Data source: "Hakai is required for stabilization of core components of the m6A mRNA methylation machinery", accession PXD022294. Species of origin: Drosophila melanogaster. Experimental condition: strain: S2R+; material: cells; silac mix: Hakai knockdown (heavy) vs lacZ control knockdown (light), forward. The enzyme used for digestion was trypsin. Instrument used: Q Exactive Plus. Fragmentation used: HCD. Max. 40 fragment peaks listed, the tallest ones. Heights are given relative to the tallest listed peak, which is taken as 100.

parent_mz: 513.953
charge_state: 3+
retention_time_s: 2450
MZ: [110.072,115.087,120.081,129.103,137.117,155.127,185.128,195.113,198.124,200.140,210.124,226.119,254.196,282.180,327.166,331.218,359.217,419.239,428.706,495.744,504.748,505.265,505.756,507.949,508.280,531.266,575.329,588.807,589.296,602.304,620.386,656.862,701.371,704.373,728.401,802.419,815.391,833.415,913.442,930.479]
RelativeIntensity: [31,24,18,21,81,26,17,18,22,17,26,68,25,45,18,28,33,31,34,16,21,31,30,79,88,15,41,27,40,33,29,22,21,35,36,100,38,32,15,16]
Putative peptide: QVK(+8.01)PFVEEGVHPR(+10.01)
Confidence in the match: very high, 99%
Calculated mass: 1538.8324 Da; Matched intensity: 38%; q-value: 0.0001; Precursor neutral mass: 1538.837 Da
Assigned peaks: 110.072 -> immonium H; 120.081 -> immonium F; 185.128 -> y1; 200.140 -> a2; 210.124 -> y3 2+; 282.180 -> y2; 419.239 -> y3; 507.949 -> parent-H2O 3+; 508.280 -> parent-NH3 3+; 575.329 -> y5; 588.807 -> y10 2+; 656.862 -> y11 2+; 704.373 -> y6; 833.415 -> y7